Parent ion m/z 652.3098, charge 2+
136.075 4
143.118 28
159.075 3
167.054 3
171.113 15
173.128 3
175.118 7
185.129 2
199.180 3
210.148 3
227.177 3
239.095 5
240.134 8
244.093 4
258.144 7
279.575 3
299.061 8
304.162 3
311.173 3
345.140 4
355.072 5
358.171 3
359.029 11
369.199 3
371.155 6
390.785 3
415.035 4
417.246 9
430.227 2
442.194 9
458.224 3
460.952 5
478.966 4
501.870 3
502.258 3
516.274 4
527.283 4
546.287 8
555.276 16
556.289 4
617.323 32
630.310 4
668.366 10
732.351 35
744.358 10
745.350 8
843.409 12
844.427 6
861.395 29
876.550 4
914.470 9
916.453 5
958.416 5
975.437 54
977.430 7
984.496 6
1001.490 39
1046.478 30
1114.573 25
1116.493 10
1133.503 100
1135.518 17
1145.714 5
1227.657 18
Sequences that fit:
  AVSANEDAELER: 99%
Mods: none | Molecular formula: C52H86N16O23 | Precursor mass error: -0.1 ppm | Share of listed intensity explained: 54% | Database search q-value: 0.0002
Peak annotations:
ion	m/z
y10	1133.503
y8	975.437
y6	732.351
y5	617.323
y9	1046.478
y7	861.395
a2	143.118
b2	171.113
y3	417.246
y4	546.287
b3-H2O	240.134
b3	258.144
y1	175.118
y8-NH3	958.416
internal NE	244.093
internal SA	159.075
y2	304.162
b4-H2O	311.173
Apparently also in the isolation window: GIPSGEAIILSAVNNFHGR (3+), giving y3 369.199, y5 630.310, y9 1001.490, y10 1114.573, y11 1227.657

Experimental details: The sample under study is from Candida albicans. Conditions of this sample: strain: T0; genotype: wild type; material: cells; medium: YPD; time: exponential phase (OD 1.0-1.5). Proteins were subjected to digestion with trypsin. MS used: Q Exactive.